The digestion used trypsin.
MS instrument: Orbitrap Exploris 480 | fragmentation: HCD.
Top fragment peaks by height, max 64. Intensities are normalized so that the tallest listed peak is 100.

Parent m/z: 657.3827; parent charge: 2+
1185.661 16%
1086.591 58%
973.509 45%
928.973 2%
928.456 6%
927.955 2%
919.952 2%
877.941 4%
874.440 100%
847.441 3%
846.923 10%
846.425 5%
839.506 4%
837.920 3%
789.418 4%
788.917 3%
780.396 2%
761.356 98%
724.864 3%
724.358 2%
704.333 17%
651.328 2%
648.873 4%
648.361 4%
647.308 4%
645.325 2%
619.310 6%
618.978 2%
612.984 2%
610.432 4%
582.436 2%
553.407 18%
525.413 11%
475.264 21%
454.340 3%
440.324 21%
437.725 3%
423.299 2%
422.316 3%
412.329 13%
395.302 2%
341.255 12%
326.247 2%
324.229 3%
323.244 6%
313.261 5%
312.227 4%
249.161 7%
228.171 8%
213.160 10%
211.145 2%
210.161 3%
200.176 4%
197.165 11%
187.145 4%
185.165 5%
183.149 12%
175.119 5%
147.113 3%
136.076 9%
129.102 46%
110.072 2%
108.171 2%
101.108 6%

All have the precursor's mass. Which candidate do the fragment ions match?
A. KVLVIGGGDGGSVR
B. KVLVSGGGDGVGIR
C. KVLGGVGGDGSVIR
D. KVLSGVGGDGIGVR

Candidate A, KVLVIGGGDGGSVR. Count the b and y ions that match: 16 for A, 9 for B, 6 for C and 6 for D.

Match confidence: 99%
Peak identities: 874.440 (y10), 761.356 (y9), 1086.591 (y12), 973.509 (y11), 440.324 (b4), 475.264 (y5), 553.407 (b5), 704.333 (y8), 1185.661 (y13), 412.329 (a4), 341.255 (b3), 525.413 (a5), 213.160 (VL internal), 228.171 (b2), 323.244 (b3-H2O), 101.108 (a1), 175.119 (y1), 185.165 (VL-CO internal), 313.261 (a3), 312.227 (VLV internal), 647.308 (y7), 200.176 (a2), 648.873 (prec-NH3++), 610.432 (b6), 839.506 (b9), 437.725 (y10++), 210.161 (b2-H2O), 422.316 (b4-H2O), 324.229 (b3-NH3), 326.247 (LVI internal), 423.299 (b4-NH3), 211.145 (b2-NH3), 582.436 (a6)